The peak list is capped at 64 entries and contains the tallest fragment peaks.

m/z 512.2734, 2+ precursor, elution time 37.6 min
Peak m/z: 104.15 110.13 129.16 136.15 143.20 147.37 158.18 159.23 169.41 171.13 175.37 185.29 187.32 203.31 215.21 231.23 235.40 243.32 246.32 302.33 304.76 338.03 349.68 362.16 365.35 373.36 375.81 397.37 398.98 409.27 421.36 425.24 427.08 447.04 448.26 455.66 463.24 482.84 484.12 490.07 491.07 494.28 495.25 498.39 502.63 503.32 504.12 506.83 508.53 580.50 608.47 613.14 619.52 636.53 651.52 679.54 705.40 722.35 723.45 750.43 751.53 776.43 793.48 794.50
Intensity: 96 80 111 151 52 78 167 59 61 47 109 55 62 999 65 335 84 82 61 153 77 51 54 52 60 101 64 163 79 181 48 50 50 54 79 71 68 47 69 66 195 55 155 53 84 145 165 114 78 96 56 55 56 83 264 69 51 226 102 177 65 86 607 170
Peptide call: MVAAAK(+43.01)YAR
Assignment confidence: high
Also possible: n/a
PTMs: carbamylation on K6 | Elemental formula: C44H74N14O12S | Theoretical neutral mass: 1022.5331 Da | Precursor mass error: -0.9 ppm | Bond coverage: 7 of 8 | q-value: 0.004 | Order taken from the database: M1-V2
Annotation:
136.15 imm(Y)
158.18 y1-NH3
175.37 y1
203.31 a2
231.23 b2
246.32 y2
302.33 b3
373.36 b4
397.37 y7 2+
409.27 y3
503.32 p-H2O 2+
580.50 y4
651.52 y5
793.48 y7
794.50 y7 isotope

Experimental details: Species listed for the study: Homo sapiens and Mus musculus. Sample conditions: genotype: Abca4-/-Rdh8-/- double knockout; material: retina. Proteins were digested with trypsin. Spectra were acquired by HCD fragmentation; the instrument was Orbitrap Fusion Lumos. Expect fragment mass errors of up to 0.5 m/z.